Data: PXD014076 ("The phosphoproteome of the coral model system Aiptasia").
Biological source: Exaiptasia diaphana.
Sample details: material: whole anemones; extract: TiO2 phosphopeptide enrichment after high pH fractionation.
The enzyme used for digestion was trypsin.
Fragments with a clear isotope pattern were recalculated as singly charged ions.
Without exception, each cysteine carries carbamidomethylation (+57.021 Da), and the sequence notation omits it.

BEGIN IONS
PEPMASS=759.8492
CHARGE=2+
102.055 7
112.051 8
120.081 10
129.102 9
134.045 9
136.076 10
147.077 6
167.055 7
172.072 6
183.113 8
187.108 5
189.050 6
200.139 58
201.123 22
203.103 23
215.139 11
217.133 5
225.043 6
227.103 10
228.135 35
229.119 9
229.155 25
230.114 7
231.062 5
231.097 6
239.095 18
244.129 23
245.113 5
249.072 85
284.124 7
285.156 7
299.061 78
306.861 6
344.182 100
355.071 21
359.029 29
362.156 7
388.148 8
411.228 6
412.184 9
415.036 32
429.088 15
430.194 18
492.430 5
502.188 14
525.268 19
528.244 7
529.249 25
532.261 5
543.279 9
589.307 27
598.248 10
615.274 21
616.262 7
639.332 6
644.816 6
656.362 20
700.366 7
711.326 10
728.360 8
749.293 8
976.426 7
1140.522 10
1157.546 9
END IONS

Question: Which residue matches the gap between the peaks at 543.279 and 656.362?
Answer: The match is leucine or isoleucine (L/I): gap 113.083, residue mass 113.084.

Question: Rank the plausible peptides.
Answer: NLDSLLNSEGNIDD
ID confidence: very strong

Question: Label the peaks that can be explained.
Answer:
134.045 y1
249.072 y2
362.156 y3
749.293 y7
976.426 y9
228.135 b2
430.194 b4
543.279 b5
656.362 b6
1157.546 b11
231.062 y2-H2O
412.184 b4-H2O
525.268 b5-H2O
639.332 b6-NH3
1140.522 b11-NH3
200.139 a2
285.156 int(GNI)
388.148 int(NSEG)
102.055 immonium E

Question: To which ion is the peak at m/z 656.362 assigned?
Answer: That's b6 at m/z 656.362, in other words the first 6 residues (NLDSLL), charge 1+.

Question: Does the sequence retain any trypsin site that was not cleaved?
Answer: Count: 0.